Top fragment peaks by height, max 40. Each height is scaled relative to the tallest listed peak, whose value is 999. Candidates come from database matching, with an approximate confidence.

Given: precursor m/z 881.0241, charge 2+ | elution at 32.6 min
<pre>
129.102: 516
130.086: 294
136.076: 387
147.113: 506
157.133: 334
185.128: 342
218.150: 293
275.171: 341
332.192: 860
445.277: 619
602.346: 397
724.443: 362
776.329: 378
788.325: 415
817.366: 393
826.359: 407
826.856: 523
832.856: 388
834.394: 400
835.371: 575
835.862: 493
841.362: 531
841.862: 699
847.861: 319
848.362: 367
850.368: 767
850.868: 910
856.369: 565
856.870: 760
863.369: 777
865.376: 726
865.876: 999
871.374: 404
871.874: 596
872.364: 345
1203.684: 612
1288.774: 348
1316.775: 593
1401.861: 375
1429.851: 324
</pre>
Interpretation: ALENPQRPLLAILGGAK
Posterior probability: 98%
Elemental formula: C79H137N23O22 | Calculated monoisotopic mass: 1760.0309 Da | Share of listed intensity explained: 35% | Backbone bonds with an ion: 8 of 16 | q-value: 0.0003 | From protein: Phosphoglycerate kinase (PGK, P27362) | Location: 199-215 | Precursor neutral mass: 1760.034 Da | Residues whose order the peaks leave open: A1-L2, N4-A11
Peak labels:
147.113	y1
218.150	y2
275.171	y3
332.192	y4
445.277	y5
724.443	y14++
185.128	b2
1203.684	b11
602.346	b11++
1316.775	b12
1429.851	b13
129.102	y1-H2O
130.086	y1-NH3
157.133	a2
1288.774	a12
1401.861	a13

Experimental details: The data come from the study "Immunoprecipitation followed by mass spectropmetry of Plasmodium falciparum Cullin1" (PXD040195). Taxonomy: Plasmodium falciparum 3D7. The protein sample was treated with trypsin for digestion. MS instrument: Q Exactive HF | fragmentation: HCD.